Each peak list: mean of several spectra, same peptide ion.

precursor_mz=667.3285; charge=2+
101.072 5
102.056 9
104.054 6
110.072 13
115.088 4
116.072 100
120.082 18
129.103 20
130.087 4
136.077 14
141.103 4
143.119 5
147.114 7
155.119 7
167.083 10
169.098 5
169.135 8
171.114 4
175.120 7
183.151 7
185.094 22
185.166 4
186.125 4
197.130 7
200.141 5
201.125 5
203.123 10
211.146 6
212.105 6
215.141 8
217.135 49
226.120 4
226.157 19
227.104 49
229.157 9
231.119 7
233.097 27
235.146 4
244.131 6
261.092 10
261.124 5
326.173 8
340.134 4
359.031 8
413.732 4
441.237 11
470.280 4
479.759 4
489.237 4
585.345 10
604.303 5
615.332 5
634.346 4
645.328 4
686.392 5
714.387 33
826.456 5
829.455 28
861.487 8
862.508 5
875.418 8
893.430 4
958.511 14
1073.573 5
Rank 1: EMPFPKYPVEP, probability 0.99
Mods: none
Formula: C64H92N12O17S
Theoretical neutral mass: 1332.6424 Da
Backbone bonds with an ion: 5 of 10
Ion assignments:
116.072  y1
227.104  y2-18
714.387  y6-18
829.455  y7
233.097  a2
226.157  int PK
120.082  immonium F
958.511  y8-18
136.077  immonium Y
441.237  y4
585.345  int PKYPV
261.092  b2
102.056  a1
326.173  y3-18
169.135  int PV-28
875.418  b7-18
197.130  int PV
104.054  immonium M
1073.573  y9
261.124  int YP
604.303  y5
479.759  y8-18^2+
489.237  int YPVE
893.430  b7
340.134  b3-18
470.280  int PFPK

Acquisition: The sample material stems from Escherichia coli. Fragmentation by HCD.